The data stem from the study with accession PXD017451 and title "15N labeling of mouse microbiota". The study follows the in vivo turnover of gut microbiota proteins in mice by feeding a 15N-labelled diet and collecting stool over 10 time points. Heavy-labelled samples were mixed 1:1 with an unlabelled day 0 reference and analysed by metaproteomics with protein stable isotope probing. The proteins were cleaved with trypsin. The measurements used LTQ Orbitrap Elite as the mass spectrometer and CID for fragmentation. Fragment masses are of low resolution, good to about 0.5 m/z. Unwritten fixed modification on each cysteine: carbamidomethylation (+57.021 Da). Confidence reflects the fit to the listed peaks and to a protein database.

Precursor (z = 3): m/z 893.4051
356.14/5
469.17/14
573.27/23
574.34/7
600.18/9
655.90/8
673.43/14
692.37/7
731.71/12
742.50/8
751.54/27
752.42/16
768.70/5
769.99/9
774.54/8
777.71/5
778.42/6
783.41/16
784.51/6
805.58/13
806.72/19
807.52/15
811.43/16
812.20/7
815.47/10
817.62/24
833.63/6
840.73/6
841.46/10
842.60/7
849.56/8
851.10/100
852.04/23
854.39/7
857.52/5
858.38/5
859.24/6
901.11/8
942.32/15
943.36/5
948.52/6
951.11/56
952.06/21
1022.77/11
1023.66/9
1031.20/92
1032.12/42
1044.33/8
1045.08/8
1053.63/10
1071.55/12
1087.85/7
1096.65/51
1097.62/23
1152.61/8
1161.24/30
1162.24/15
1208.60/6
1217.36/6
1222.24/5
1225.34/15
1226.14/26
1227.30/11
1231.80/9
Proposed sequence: EVEEMCTVAQGVHHGCAPIPEEAK [0.99]
Theoretical neutral mass: 2677.1935 Da; Matched intensity: 56%; Bond coverage: 14 of 23; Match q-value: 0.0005
Peak identities:
469.17 b4-18
573.27 y5
574.34 y5 isotope
600.18 b5-18
673.43 y12^2+
731.71 y20^3+
742.50 y14-18^2+
751.54 y14^2+
774.54 y21^3+
783.41 y7
784.51 y7 isotope
815.47 y15^2+
817.62 y22^3+
851.10 y16^2+
854.39 y8
948.52 b17^2+
951.11 y18^2+
1031.20 y19^2+
1053.63 b19^2+
1071.55 y10
1096.65 y20^2+
1161.24 y21^2+
1208.60 y11
1225.34 y22^2+